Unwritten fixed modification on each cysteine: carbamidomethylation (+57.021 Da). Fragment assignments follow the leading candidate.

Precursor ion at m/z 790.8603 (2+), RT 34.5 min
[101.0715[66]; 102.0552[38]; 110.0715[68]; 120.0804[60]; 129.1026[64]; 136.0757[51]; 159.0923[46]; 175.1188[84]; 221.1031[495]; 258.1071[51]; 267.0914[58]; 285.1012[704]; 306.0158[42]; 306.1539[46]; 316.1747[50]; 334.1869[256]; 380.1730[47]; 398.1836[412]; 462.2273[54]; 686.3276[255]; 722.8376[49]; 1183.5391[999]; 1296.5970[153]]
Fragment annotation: 175.12 y1+ +R | 686.33 y5+ | 1183.54 y10+ | 1296.60 y11+ +L | 285.10 b2+ +M[Oxidation]H | 398.18 b3+ +L | 221.10 b2-CH4SO+ | 267.09 b2-H2O+ | 334.19 b3-CH4SO+ | 380.17 b3-H2O+ | 110.07 H immonium | 120.08 F immonium | 136.08 Y immonium
Leading candidate: M[Oxidation]HLPSPTDSNFYR
Match confidence: high
Other possibilities: -
Mass error: -1.8 ppm; Intensity explained: 88%; Backbone bonds with an ion: 4 of 12; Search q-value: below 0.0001; Protein: Epidermal growth factor receptor (EGFR, P00533); Taxon: Homo sapiens; Neutral mass: 1579.706 Da

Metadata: Organism of origin: Homo sapiens. Conditions of this sample: strain: HepG2; material: cells; genotype: FLAG-tagged Fam20C overexpression; extract: anti-FLAG immunoprecipitation, in-gel digest. Peptides were generated by digestion with trypsin. The measurements used Q Exactive as the mass spectrometer and HCD for fragmentation.